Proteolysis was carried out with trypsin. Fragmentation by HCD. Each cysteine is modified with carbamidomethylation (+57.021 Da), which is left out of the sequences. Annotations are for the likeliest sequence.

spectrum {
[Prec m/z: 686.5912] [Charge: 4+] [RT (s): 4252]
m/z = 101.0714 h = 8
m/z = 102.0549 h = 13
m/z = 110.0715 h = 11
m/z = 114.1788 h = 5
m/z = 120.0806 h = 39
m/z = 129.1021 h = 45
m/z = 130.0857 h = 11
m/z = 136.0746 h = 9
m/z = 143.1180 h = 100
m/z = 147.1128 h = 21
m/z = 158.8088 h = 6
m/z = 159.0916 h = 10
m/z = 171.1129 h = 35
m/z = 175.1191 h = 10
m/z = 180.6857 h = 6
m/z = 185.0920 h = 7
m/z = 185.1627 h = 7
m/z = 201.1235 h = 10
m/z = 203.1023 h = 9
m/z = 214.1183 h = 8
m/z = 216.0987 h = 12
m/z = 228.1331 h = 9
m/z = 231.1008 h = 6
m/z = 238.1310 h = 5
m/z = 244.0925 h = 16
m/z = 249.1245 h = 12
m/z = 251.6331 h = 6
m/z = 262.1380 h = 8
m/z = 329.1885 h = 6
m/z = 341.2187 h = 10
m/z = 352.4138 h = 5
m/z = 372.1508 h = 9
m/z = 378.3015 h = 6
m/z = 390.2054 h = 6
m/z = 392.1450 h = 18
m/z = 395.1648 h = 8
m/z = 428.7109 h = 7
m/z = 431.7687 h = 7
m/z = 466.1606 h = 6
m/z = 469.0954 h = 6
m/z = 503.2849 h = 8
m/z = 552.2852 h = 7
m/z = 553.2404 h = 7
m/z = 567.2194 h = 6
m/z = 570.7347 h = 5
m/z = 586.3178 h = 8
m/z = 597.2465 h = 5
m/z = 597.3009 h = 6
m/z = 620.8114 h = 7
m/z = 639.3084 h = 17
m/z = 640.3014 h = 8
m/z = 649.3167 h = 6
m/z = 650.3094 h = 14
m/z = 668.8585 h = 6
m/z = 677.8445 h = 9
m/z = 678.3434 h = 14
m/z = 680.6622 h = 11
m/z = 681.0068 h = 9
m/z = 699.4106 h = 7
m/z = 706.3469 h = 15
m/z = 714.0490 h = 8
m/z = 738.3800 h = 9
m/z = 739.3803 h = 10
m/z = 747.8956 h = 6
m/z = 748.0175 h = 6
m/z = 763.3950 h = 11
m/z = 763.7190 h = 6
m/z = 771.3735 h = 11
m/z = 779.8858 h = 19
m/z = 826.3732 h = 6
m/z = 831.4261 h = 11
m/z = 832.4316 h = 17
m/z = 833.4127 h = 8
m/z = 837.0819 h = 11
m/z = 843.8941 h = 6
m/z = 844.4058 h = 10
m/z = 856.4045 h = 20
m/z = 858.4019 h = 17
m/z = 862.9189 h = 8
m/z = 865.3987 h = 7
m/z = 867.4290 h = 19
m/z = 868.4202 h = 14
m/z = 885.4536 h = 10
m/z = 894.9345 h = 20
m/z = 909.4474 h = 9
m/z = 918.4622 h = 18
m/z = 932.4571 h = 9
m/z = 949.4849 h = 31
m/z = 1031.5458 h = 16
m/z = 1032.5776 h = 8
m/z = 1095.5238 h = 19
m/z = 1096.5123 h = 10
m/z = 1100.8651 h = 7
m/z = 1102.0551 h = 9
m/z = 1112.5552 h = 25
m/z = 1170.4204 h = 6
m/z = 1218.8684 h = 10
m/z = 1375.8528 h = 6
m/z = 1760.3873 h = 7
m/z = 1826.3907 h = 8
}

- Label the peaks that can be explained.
  143.12 (a2); 129.10 (y1-H2O); 120.08 (imm(F)); 171.11 (b2); 949.48 (y7); 1112.56 (y8); 147.11 (y1); 894.93 (y14^2); 856.40 (b8); 1095.52 (y8-NH3); 779.89 (y12^2); 858.40 (y21^3); 244.09 (internal-NE); 706.35 (y11^2); 650.31 (y5); 678.34 (y10^2 M+1); 102.05 (imm(E)); 216.10 (internal-NE-CO); 763.40 (y6); 130.09 (y1-NH3); 771.37 (y12-NH3^2); 159.09 (imm(W)); 201.12 (internal-VT); 844.41 (y13^2); 228.13 (internal-LN); 677.84 (y10^2); 136.07 (imm(Y)); 932.46 (y7-NH3); 372.15 (internal-NEQ); 101.07 (imm(Q)); 503.28 (y4); 586.32 (y5-CH4SO); 214.12 (internal-VN); 428.71 (b8^2); 620.81 (y9^2); 390.21 (y3)

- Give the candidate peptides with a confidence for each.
  * AVNEQGKEVTEFGNKYWLM[+15.9949]LNEK 99%